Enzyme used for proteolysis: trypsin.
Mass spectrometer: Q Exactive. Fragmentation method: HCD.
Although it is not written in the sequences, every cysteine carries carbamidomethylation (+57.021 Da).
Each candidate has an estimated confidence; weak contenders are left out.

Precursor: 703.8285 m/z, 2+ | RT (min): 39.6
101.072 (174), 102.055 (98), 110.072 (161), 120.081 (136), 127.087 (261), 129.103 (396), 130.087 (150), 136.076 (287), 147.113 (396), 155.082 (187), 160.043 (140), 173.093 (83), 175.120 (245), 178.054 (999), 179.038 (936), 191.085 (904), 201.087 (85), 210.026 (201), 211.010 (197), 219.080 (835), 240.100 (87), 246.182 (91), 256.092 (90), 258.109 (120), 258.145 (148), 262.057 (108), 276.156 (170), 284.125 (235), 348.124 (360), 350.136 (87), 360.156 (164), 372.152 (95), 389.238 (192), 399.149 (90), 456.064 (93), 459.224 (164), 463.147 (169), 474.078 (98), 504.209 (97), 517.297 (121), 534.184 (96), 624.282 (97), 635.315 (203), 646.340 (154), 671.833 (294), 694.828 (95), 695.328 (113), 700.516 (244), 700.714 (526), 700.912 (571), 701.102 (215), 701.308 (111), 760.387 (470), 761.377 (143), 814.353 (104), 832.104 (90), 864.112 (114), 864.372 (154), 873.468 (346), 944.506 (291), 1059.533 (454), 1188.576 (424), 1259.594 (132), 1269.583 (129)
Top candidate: M(ox)AEDALNEQLEK (prob. 99%)
Molecular formula: C57H95N15O24S
Explained intensity: 50%
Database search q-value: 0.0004
Observed mass: 1405.642 Da
Labelled peaks: 147.113 y1+ | 276.156 y2+ | 389.238 y3+ | 517.297 y4+ | 646.340 y5+ | 760.387 y6+ | 873.468 y7+ | 944.506 y8+ | 1059.533 y9+ | 1188.576 y10+ | 1259.594 y11+ | 219.080 b2+ | 348.124 b3+ | 463.147 b4+ | 534.184 b5+ | 129.103 y1-H2O+ | 130.087 y1-NH3+ | 258.145 y2-H2O+ | 155.082 b2-CH4SO+ | 284.125 b3-CH4SO+ | 399.149 b4-CH4SO+ | 191.085 a2+ | 671.833 p-CH4SO++ | 694.828 p-H2O++ | 372.152 int(NEQ) | 101.072 Imm-Q | 102.055 Imm-E | 695.328 p-H2O++ iso1